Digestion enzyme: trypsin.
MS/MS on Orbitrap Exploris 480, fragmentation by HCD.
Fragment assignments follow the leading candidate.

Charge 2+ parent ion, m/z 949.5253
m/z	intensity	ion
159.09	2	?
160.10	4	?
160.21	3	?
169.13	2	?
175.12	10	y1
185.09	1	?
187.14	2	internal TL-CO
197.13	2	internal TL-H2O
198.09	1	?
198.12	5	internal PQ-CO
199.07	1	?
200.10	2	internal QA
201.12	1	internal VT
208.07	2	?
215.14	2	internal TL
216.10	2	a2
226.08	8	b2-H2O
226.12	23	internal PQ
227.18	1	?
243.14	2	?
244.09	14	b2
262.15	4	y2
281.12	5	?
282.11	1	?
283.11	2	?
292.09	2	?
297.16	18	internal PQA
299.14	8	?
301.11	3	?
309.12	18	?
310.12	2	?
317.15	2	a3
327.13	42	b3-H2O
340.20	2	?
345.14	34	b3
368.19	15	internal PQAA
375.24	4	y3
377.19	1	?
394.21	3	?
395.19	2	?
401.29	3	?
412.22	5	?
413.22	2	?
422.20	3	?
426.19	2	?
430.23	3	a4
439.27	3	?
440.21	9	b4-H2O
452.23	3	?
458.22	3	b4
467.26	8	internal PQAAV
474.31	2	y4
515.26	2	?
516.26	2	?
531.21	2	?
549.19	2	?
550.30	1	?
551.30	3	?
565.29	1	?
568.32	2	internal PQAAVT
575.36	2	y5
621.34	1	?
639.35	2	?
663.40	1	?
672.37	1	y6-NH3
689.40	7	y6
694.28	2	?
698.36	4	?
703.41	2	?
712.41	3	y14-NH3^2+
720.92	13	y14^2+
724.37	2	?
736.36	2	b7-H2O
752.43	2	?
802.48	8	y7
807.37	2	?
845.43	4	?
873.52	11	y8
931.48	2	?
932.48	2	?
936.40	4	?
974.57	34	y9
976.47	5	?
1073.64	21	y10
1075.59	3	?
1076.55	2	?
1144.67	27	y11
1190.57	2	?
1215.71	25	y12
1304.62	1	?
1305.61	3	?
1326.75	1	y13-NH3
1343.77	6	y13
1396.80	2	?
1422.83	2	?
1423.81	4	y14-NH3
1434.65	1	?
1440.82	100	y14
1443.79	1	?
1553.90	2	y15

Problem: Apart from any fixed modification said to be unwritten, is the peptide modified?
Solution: No, none.

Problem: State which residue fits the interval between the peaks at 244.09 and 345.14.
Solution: The two peaks differ by 101.05; this matches threonine (T), residue mass 101.05.

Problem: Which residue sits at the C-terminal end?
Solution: R = arginine.

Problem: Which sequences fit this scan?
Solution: ENTLPQAAVTAINTVISR (prob. 0.99)

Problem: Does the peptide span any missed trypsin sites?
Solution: No.

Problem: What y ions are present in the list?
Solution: y1, y2, y3, y4, y5, y6, y7, y8, y9, y10, y11, y12, y13, y14 and y15.

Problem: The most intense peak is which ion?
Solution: Peak m/z 1440.82 -> y14: the last 14 residues (PQAAVTAINTVISR), charge 1+.

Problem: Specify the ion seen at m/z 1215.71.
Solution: mz=1215.71; ion=y12; description=the last 12 residues (AAVTAINTVISR), charge 1+